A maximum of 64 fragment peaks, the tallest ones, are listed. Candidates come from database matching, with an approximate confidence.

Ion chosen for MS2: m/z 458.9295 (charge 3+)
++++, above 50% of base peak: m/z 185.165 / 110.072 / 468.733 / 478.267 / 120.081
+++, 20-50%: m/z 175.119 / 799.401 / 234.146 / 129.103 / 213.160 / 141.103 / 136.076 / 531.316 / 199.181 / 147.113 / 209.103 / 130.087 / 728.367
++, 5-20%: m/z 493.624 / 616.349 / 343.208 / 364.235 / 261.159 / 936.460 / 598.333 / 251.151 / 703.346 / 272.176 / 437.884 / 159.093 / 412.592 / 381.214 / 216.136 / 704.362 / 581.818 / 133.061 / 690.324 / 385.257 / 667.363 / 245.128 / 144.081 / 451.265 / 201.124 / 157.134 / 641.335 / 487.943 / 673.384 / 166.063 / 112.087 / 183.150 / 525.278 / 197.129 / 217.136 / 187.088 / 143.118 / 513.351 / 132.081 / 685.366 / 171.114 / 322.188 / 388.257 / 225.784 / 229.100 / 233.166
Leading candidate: LVLLHASYPFSK
Match confidence: 99%
Explained intensity: 62% | Bonds covered: 10 of 11 | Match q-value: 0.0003 | Neutral mass: 1373.767 Da
Marked peaks:
  110.072 immonium H
  120.081 immonium F
  129.103 y1-H2O
  130.087 y1-NH3
  136.076 immonium Y
  147.113 y1
  185.165 a2
  209.103 internal HA
  213.160 b2
  216.136 y2-H2O
  217.136 internal PF-CO
  234.146 y2
  245.128 internal PF
  251.151 internal LH
  322.188 internal LHA
  364.235 internal LLH
  381.214 y3
  468.733 y8++
  478.267 y4
  525.278 y9++
  581.818 y10++
  641.335 y5
  728.367 y6
  799.401 y7
  936.460 y8

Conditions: The protease used was trypsin. Fragmentation technique: HCD.